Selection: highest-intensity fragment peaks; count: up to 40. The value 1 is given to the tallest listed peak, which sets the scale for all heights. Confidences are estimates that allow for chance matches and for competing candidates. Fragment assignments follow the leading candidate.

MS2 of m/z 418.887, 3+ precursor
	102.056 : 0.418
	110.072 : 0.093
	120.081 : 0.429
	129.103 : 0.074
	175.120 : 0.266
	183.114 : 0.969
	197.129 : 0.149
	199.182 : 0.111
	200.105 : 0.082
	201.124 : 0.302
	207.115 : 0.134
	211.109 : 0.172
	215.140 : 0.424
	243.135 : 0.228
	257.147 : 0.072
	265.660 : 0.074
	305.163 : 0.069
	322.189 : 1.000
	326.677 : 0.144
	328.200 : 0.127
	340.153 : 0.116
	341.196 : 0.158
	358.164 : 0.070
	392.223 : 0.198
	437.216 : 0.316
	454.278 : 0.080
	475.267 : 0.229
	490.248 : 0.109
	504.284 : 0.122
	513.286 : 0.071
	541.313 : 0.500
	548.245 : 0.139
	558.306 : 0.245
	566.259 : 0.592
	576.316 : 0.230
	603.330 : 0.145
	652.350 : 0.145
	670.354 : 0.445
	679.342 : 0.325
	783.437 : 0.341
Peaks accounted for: 102.056 (Imm-E) | 120.081 (Imm-F) | 175.120 (y1) | 183.114 (b2-17) | 197.129 (internal TL-18) | 200.105 (internal AQ) | 215.140 (internal TL) | 243.135 (internal LE) | 305.163 (y2-17) | 322.189 (y2) | 328.200 (b3) | 340.153 (internal LED-18) | 358.164 (internal LED) | 437.216 (y3) | 475.267 (b4) | 548.245 (y4-18) | 558.306 (b5-18) | 566.259 (y4) | 576.316 (b5) | 679.342 (y5)
Plausible peptides:
#1 KAQFTLEDFR [90%]
Modified residues: none; Chemical formula: C57H87N15O17; Backbone bonds with an ion: 7 of 9; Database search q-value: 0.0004; From protein: Signal recognition particle protein (ffh, A0A4P6HYX9); Position in protein: 324-333; Observed mass: 1253.639 Da; Residues the ladder does not order: K1-Q3

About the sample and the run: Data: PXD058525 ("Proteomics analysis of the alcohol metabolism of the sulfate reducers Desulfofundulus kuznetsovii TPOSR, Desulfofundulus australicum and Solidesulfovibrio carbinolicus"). Sample details: material: cells; genotype: wild type; treatment: electron donor: methanol; dose: 20 mM; medium: sulfate basal medium with cobalt and vitamin B12; time: mid-exponential phase. The proteins were cleaved with trypsin. How were the spectra acquired? On Orbitrap Exploris 480, using HCD.